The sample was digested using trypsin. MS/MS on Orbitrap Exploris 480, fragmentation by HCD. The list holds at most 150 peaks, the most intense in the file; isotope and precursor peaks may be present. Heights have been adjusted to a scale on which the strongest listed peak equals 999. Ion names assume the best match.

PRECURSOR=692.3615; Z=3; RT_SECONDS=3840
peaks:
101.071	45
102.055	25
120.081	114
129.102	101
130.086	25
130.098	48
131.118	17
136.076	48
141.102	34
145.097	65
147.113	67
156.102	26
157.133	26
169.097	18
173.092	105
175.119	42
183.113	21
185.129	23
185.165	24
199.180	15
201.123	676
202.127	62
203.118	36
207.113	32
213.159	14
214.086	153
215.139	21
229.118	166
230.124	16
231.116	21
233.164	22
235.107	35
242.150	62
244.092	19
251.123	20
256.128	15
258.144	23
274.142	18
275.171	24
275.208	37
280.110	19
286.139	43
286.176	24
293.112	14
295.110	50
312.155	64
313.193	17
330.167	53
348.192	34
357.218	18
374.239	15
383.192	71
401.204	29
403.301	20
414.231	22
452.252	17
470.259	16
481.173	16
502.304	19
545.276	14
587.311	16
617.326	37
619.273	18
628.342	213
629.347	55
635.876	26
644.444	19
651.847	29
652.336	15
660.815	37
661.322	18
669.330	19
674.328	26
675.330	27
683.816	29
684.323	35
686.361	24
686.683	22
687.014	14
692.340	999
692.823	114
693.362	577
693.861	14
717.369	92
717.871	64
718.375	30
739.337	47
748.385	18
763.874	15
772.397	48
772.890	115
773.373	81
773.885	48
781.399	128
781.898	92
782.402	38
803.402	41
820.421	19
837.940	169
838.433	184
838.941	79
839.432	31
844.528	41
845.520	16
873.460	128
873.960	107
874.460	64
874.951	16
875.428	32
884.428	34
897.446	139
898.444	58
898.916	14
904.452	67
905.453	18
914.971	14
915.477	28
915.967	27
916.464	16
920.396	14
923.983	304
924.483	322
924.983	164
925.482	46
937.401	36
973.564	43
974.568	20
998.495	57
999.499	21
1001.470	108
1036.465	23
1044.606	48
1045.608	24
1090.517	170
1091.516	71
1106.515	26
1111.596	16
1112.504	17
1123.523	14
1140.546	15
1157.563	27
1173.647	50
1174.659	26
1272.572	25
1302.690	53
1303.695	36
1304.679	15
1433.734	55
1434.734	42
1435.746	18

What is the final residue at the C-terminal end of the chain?
It is lysine (K).

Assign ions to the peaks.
{"147.113": "y1 +K", "275.208": "y2 +K", "403.301": "y3 +K", "644.444": "y5 +QL", "844.528": "y7 +AE", "973.564": "y8 +E", "1044.606": "y9 +A", "1173.647": "y10 +E", "1302.690": "y11 +E", "651.847": "y11(2+)", "1433.734": "y12 +M", "717.369": "y12(2+)", "781.399": "y13(2+) +Q", "837.940": "y14(2+) +L", "873.460": "y15(2+) +A", "923.983": "y16(2+) +T", "229.118": "b2 +DI", "330.167": "b3 +T", "401.204": "b4 +A", "129.102": "y1-18", "130.086": "y1-17", "772.397": "y13-18(2+)", "772.890": "y13-17(2+)", "914.971": "y16-18(2+)", "915.477": "y16-17(2+)", "312.155": "b3-18", "383.192": "b4-18", "201.123": "a2", "686.361": "precursor-18(3+)", "686.683": "precursor-17(3+)", "145.097": "internal-TA-28", "157.133": "internal-AL-28", "173.092": "internal-TA", "185.129": "internal-AL", "215.139": "internal-IT", "242.150": "internal-LQ", "286.176": "internal-ITA", "101.071": "Q immonium", "102.055": "E immonium", "202.127": "a2 13C", "230.124": "b2 13C", "687.014": "precursor-17(3+) 13C", "717.871": "y12(2+) 13C", "718.375": "y12(2+) 13C2", "781.898": "y13(2+) 13C", "782.402": "y13(2+) 13C2", "873.960": "y15(2+) 13C", "874.460": "y15(2+) 13C2", "924.483": "y16(2+) 13C", "924.983": "y16(2+) 13C2", "925.482": "y16(2+) 13C3", "974.568": "y8 13C", "1045.608": "y9 13C", "1174.659": "y10 13C", "1303.695": "y11 13C", "1434.734": "y12 13C", "1435.746": "y12 13C2"}

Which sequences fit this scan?
  DITALQMEEAEAEQLKKK | secure
Likely co-fragmented peptide: FM[Oxidation]GETWDQVQK, charge 2, m/z 692.81; its peaks: y2 275.171, b2 295.110, y3 374.239, b4 481.173, y5 617.326, y6 803.402, y7 904.452, y9 1090.517